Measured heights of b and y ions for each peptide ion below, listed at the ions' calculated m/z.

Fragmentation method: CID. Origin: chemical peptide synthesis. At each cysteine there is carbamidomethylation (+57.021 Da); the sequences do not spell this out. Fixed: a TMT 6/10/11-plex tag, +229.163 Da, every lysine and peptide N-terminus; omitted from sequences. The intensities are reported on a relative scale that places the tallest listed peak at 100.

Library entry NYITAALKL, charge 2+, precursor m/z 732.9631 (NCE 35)
344.213	17	b1
479.829	4	y7 2+
489.360	23	y2
507.276	37	b2
602.444	22	y3
620.361	40	b3
667.416	100	b8 2+
673.481	20	y4
721.408	13	b4
744.518	17	y5
792.445	13	b5
845.566	49	y6
863.482	22	b6
958.650	30	y7
976.567	14	b7
1121.713	15	y8

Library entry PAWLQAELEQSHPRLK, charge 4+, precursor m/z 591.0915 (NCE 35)
248.176	21	y4 3+
365.559	6	y7 3+
371.760	29	y4 2+
376.276	65	y1
398.260	12	b2
408.573	6	y8 3+
440.290	24	y5 2+
446.268	18	y9 3+
483.806	24	y6 2+
489.360	38	y2
547.835	53	y7 2+
555.648	18	y12 3+
612.357	74	y8 2+
625.002	12	b14 3+
645.461	9	y3
655.369	9	y14 3+
662.697	26	b15 3+
668.899	85	y9 2+
679.048	9	y15 3+
697.423	41	b4
733.420	71	y10 2+
742.514	15	y4
768.938	100	y11 2+
810.423	32	b12 2+
825.482	26	b5
832.968	26	y12 2+
879.573	3	y5
889.510	6	y13 2+
896.519	6	b6
1025.562	24	b7

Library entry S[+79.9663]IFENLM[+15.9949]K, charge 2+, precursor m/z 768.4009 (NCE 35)
375.723	4	y4 2+
376.276	96	y1
397.169	7	b1
510.253	1	b2
513.778	3	y6 2+
523.311	6	y2
570.320	2	y7 2+
636.395	9	y3
657.321	11	b3
750.438	100	y4
786.364	10	b4
879.481	9	y5
900.407	7	b5
1013.491	5	b6
1026.549	12	y6
1139.633	10	y7
1160.526	6	b7

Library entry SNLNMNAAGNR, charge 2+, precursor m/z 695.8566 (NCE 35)
289.162	16	y2
301.654	2	y6 2+
317.202	29	b1
346.183	13	y3
417.220	24	y4
431.245	57	b2
488.258	100	y5
537.759	1	y10 2+
544.329	61	b3
602.300	37	y6
658.372	96	b4
733.341	43	y7
789.413	52	b5
847.384	82	y8
903.456	76	b6
960.468	42	y9
974.493	76	b7
1045.530	77	b8
1074.511	65	y10
1102.551	25	b9
1216.594	66	b10

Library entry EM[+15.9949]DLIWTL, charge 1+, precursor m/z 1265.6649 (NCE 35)
359.213	1	b1
506.248	2	b2
621.275	37	b3
734.359	41	b4
847.443	100	b5
1033.523	70	b6
1134.570	44	b7

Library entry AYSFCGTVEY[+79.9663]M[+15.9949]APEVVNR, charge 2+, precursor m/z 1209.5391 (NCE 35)
388.230	10	y3
464.271	21	b2
487.299	24	y4
551.303	18	b3
587.752	2	y9 2+
616.341	5	y5
652.273	18	y10 2+
698.371	17	b4
701.807	2	y11 2+
713.394	60	y6
752.331	2	y12 2+
780.842	7	y13 2+
784.431	20	y7
858.402	31	b5
860.857	7	y14 2+
915.423	13	b6
931.467	13	y8
934.391	21	y15 2+
977.907	8	y16 2+
1016.471	24	b7
1059.439	7	y17 2+
1115.539	40	b8
1174.496	100	y9
1244.582	30	b9
1303.539	11	y10
1402.607	14	y11
1487.612	12	b10
1503.655	6	y12
1560.676	11	y13
1634.647	8	b11
1705.684	22	b12
1720.707	4	y14
1802.737	2	b13
1867.775	10	y15
1931.779	5	b14
1954.807	8	y16

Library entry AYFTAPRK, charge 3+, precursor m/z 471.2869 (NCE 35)
188.642	2	y1 2+
301.207	4	b1
315.218	5	y3 2+
350.737	4	y4 2+
376.276	11	y1
401.261	2	y5 2+
464.271	5	b2
518.792	6	b7 2+
556.327	16	y7 2+
611.339	8	b3
629.430	100	y3
712.387	8	b4
783.424	7	b5

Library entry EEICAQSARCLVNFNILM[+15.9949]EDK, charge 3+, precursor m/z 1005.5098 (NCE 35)
376.276	4	y1
488.255	1	b2
767.381	1	y4
774.379	2	b11 2+
823.913	2	b12 2+
832.407	1	b5
880.465	3	y5
954.469	3	b14 2+
960.466	2	b6
984.516	100	y14 2+
1011.490	3	b15 2+
1068.032	4	b16 2+
1107.592	1	y7
1124.574	4	b17 2+
1207.595	1	y18 2+
1264.137	2	y19 2+
1320.127	5	b20 2+
1328.658	2	y20 2+